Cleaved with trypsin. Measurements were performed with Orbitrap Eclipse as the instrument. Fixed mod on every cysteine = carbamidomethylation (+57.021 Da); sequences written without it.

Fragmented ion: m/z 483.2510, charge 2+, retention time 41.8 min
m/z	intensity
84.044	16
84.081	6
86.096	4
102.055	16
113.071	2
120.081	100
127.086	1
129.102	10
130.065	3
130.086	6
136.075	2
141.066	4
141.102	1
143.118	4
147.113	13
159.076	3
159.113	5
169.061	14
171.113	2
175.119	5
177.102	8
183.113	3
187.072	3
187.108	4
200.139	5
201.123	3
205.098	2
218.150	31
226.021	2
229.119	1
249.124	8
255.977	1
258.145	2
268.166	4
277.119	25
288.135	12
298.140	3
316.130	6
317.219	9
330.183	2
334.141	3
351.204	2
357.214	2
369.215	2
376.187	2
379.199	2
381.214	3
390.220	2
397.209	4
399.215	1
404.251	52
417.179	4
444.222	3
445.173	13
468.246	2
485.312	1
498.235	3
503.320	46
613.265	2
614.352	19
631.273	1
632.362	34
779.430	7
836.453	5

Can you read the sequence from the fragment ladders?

Precursor: m/z 483.2510; charge: 2+; neutral mass: 964.487 Da.

Starting from water plus a proton (19.018), the y series reads from the C-terminus:
y1 147.113: +128.095 = K
y2 218.150: +71.037 = A
y3 317.219: +99.069 = V
y4 404.251: +87.032 = S
y5 503.320: +99.069 = V
y6 632.362: +129.042 = E
y7 779.430: +147.068 = F
y8 836.453: +57.023 = G
The whole peptide (MH+) lies 129.04 above the last y ion, matching E

The b series is read from the N-terminus and starts from a proton (1.007):
b? 187.072: +186.065 = a gap that fits W, or A + D, or E + G (order open)
b? 334.141: +147.069 = F

The peptide in the match is EGFEVSVAK, at 964.487 Da by calculation.

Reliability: very strong, 99%
Labelled peaks:
ion	m/z
y1	147.113
y2	218.150
y3	317.219
y4	404.251
y5	503.320
y6	632.362
y7	779.430
y7^2	390.220
y8	836.453
b2	187.072
b3	334.141
y1-18	129.102
y1-17	130.086
y2-18	200.139
y2-17	201.123
y5-18	485.312
y6-18	614.352
y7-18^2	381.214
b2-18	169.061
b3-18	316.130
b4-18	445.173
b6-18	631.273
a1	102.055
a2	159.076
int. VA-28	143.118
int. VS-28	159.113
int. VA	171.113
int. GF-28	177.102
int. VS	187.108
int. GF	205.098
int. EV	229.119
int. FE-28	249.124
int. SVA	258.145
int. FE	277.119
int. VSVA	357.214
int. FEV	376.187
immonium E-18	84.044
immonium K-17	84.081
immonium F	120.081